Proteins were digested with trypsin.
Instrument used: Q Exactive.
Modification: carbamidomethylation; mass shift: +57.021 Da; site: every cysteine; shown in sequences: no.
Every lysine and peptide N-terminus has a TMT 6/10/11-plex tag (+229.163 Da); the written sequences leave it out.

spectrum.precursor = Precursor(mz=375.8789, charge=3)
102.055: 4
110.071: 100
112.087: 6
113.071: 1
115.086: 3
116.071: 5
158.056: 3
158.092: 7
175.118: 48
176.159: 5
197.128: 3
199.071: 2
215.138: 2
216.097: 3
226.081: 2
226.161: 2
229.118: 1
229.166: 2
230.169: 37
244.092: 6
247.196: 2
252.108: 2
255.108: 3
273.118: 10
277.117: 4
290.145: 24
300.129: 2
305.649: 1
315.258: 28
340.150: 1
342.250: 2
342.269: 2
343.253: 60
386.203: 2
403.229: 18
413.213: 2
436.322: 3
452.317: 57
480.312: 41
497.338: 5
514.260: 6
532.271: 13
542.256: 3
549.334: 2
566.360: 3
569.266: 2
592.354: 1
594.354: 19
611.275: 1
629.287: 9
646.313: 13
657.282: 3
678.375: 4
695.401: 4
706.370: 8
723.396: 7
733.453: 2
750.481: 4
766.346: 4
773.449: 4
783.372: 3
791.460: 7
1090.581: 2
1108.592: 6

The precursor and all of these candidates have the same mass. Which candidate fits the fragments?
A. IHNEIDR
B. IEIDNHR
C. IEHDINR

A (IHNEIDR).

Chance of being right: 99%
Marked peaks: 102.055 imm(E), 110.071 imm(H), 112.087 imm(R-NH3), 158.092 y1-NH3, 175.118 y1, 216.097 int NE-CO, 226.081 int NE-H2O, 229.118 int ID, 230.169 tag ion, 244.092 int NE, 252.108 int HN, 273.118 y2-NH3, 290.145 y2, 315.258 a1, 343.253 b1, 386.203 y3-NH3, 403.229 y3, 452.317 a2, 480.312 b2, 514.260 y4-H2O, 532.271 y4, 566.360 a3, 594.354 b3, 629.287 y5-NH3, 646.313 y5, 695.401 a4, 706.370 b4-NH3, 723.396 b4, 766.346 y6-NH3, 783.372 y6